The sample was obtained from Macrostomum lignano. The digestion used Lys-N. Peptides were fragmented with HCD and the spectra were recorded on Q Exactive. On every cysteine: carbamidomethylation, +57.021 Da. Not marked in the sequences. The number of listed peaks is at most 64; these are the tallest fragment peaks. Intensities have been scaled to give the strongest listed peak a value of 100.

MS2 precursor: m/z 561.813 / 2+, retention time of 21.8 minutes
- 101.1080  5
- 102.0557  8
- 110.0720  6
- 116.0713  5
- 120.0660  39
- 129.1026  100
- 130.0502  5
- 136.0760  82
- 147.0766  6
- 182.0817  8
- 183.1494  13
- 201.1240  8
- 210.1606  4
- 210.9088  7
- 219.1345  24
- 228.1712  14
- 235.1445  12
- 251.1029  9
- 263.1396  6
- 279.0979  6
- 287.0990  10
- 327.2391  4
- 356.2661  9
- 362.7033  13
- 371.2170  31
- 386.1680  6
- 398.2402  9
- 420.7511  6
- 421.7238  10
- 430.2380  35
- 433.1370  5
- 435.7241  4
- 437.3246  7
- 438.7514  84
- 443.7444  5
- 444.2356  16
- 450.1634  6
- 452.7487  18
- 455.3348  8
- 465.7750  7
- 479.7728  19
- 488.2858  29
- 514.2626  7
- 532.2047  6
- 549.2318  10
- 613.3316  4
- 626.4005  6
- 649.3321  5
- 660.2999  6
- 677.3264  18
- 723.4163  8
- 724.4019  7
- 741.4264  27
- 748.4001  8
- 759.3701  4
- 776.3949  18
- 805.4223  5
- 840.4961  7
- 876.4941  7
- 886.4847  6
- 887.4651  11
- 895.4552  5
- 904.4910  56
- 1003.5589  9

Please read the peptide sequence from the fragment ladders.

From precursor m/z 561.813 and charge 2+, the neutral mass comes to 1121.611 Da.

Reading the y ions from the C-terminus, with water plus a proton (19.018) as the start:
y1 120.0660: +101.0482 = T
y2 219.1345: +99.0685 = V
y? 895.4552: +676.3207 = a gap of unknown composition
Delta (MH+ - last y): 227.16 = a gap that fits K + V (order open)

Reading from the N-terminal end, the b series starts at a proton (1.007):
b2 228.1712: +227.1639 = a gap that fits K + V (order open)
b3 356.2661: +128.0949 = K
b4 455.3348: +99.0687 = V
b6 626.4005: +171.0657 = a gap that fits G + N (order open)
b7 741.4264: +115.0259 = D
b8 904.4910: +163.0646 = Y
b9 1003.5589: +99.0679 = V
From the last b ion to the whole peptide (MH+, less water): 101.05 = T

These steps get as far as <227.1639>KV<171.0657>DYVT, leaving the gaps open.

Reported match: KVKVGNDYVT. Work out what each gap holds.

227.1639 = KV (calculated 227.163)
171.0657 = GN (calculated 171.064)
Whole peptide: calculated 1121.608 Da, measured 1121.611.

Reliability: 99%
Annotated peaks:
a1: 101.1080
y1-H2O: 102.0557
y1: 120.0660
Imm-Y: 136.0760
y2-H2O: 201.1240
b2-H2O: 210.1606
y2: 219.1345
b2: 228.1712
internal-YV-CO: 235.1445
internal-DY-CO: 251.1029
internal-YV: 263.1396
internal-DY: 279.0979
internal-GND: 287.0990
internal-VKV: 327.2391
b3: 356.2661
b7-NH3++: 362.7033
b7++: 371.2170
internal-VGND: 386.1680
b4-H2O: 437.3246
b8-H2O++: 443.7444
b8-NH3++: 444.2356
internal-GNDY: 450.1634
b8++: 452.7487
b4: 455.3348
b6: 626.4005
b7-H2O: 723.4163
b7-NH3: 724.4019
b7: 741.4264
a8: 876.4941
b8-H2O: 886.4847
b8-NH3: 887.4651
y8: 895.4552
b8: 904.4910
b9: 1003.5589